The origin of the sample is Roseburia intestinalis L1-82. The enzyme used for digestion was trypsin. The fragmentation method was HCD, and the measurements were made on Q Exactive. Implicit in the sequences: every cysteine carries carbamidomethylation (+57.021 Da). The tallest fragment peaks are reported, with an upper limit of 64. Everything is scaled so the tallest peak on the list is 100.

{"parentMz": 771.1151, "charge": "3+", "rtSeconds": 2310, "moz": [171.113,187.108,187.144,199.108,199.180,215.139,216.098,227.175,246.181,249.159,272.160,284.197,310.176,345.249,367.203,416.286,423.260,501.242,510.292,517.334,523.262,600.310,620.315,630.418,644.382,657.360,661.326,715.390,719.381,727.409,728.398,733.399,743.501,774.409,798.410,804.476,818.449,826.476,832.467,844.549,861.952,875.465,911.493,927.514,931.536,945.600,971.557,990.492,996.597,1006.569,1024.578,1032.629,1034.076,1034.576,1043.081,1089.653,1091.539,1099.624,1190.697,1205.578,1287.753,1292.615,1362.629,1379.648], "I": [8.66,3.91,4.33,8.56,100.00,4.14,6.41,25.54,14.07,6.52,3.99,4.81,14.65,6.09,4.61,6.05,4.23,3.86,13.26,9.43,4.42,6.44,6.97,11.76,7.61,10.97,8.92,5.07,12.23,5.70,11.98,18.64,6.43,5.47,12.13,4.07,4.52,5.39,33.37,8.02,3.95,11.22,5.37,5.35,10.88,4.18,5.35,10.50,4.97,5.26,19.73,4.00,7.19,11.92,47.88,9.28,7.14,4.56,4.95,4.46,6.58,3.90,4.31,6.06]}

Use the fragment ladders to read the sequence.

The neutral mass is 2310.323 Da for the 3+ precursor at m/z 771.1151.

The y ions, taken from the C-terminus, build up from water plus a proton (19.018):
y2 246.181: +227.163 = perhaps K + V (order unknown)
y3 345.249: +99.068 = V
y4 416.286: +71.037 = A
y5 517.334: +101.048 = T
y6 630.418: +113.084 = L/I
y7 743.501: +113.083 = L/I
y8 844.549: +101.048 = T
y9 945.600: +101.051 = T
y10 1032.629: +87.029 = S
y11 1089.653: +57.024 = G
y12 1190.697: +101.044 = T
y13 1287.753: +97.056 = P
MH+ - last y ion: 1023.58 = unidentified residues

With a proton (1.007) as the starting point, the b ladder from the N-terminus reads:
b2 227.175: +226.168 = a gap consistent with L/I + L/I
b3 284.197: +57.022 = G
b ion 727.409: +443.212 = unidentified residues
b ion 826.476: +99.067 = V
b ion 1024.578: +198.102 = perhaps P + T (order unknown)

These steps get as far as <226.168>G<443.212>V<198.102>PTGSTTLLTAV<227.163>, leaving the gaps open. Each L may be isoleucine.

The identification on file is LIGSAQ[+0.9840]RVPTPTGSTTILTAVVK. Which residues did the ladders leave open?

The gap of 226.168 is LI, calculated 226.168.
The gap of 443.212 is SAQ[+0.9840]R, calculated 443.213.
The gap of 198.102 is PT, calculated 198.100.
The gap of 227.163 is VK, calculated 227.163.
Peptide mass: 2310.316 Da (calculated).

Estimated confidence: strong, 95%
Peak labels:
199.180 a2
1043.081 y21^2
227.175 b2
1024.578 b10
246.181 y2
1034.576 y21-NH3^2
630.418 y6
517.334 y5
1089.653 y11
171.113 int. IG
199.108 int. PT
844.549 y8
644.382 y13^2
1034.076 y21-H2O^2
1287.753 y13
743.501 y7
216.098 int. GSA
345.249 y3
416.286 y4
727.409 b7
826.476 b8
1006.569 b10-H2O
1190.697 y12
284.197 b3
1099.624 y22^2
187.144 int. TI-CO
945.600 y9
215.139 int. TI
1032.629 y10
272.160 int. TAV